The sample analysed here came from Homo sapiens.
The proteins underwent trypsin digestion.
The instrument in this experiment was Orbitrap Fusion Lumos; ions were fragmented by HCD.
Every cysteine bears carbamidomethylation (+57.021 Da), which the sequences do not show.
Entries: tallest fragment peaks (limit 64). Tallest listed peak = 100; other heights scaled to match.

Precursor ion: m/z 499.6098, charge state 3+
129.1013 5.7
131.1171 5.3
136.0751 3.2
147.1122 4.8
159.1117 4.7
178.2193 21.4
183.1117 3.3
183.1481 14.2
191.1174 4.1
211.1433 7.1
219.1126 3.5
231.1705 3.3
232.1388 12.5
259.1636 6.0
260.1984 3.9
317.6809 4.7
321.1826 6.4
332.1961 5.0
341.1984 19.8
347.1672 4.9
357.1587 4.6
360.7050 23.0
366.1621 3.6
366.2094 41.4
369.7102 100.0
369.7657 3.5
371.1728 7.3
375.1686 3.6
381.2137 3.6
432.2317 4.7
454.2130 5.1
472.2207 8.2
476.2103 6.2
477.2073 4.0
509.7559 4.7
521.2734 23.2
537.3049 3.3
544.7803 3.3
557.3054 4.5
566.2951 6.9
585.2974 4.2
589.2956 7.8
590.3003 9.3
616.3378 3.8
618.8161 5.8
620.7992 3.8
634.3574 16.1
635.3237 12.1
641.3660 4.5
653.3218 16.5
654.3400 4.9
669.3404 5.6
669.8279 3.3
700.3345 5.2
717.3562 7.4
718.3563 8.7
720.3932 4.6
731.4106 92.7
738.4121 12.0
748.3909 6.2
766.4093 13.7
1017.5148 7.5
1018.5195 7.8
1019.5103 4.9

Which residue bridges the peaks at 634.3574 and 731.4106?
Observed 97.0532, residue mass 97.0528, matched to proline (P).

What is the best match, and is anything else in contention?
  PPEK(+114.04)SIPICTLK: 99%

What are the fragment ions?
m/z 129.1013: y1-H2O
m/z 147.1122: y1
m/z 260.1984: y2
m/z 317.6809: y5++
m/z 357.1587: internal-ICT-H2O
m/z 366.2094: y6++
m/z 371.1728: internal-PIC
m/z 375.1686: internal-ICT
m/z 432.2317: b7++
m/z 472.2207: internal-PICT
m/z 521.2734: y4
m/z 566.2951: b4
m/z 616.3378: y5-H2O
m/z 634.3574: y5
m/z 653.3218: b5
m/z 731.4106: y6
m/z 738.4121: a6
m/z 748.3909: b6-H2O
m/z 766.4093: b6

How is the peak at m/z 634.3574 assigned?
The ion at m/z 634.3574 is y5, corresponding to the last 5 residues (ICTLK), charge 1+.

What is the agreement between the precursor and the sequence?
Calculated m/z 499.6096 implies an error of +0.5 ppm.

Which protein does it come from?
Ubiquitin-like modifier-activating enzyme 1 (UBA1, P22314), residues 624 to 635.